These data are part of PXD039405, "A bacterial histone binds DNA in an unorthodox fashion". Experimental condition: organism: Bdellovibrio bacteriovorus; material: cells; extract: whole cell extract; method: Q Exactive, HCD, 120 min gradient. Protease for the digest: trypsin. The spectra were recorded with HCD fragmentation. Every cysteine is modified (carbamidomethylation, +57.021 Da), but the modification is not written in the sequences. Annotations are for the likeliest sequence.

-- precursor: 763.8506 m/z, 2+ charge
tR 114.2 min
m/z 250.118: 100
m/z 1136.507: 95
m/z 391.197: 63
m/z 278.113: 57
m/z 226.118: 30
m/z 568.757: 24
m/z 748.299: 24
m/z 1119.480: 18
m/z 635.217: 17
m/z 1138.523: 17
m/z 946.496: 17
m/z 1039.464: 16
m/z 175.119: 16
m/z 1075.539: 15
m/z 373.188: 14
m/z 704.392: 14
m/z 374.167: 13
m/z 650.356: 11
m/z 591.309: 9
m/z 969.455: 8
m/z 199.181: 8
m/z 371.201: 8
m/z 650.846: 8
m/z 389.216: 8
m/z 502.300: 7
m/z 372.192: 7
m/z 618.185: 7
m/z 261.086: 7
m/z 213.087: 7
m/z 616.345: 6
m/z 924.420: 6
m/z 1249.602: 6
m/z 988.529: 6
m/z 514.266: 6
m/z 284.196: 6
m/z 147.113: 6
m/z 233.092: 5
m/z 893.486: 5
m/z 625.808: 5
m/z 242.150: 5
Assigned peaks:
m/z 147.113: y1
m/z 213.087: internal-PD
m/z 242.150: internal-IQ
m/z 250.118: a2
m/z 261.086: b2-NH3
m/z 278.113: b2
m/z 372.192: y3-NH3
m/z 373.188: b3-H2O
m/z 374.167: b3-NH3
m/z 389.216: y3
m/z 391.197: b3
m/z 502.300: y4
m/z 568.757: y9++
m/z 635.217: internal-PDCFN(+0.98)
m/z 748.299: internal-PDCFN(+0.98)I
m/z 924.420: y7
m/z 1039.464: y8
m/z 1119.480: y9-NH3
m/z 1136.507: y9
m/z 1249.602: y10
Assignment: NYLPDCFN(+0.98)IQNK
Estimated probability: 75%
Precursor neutral mass: 1525.687 Da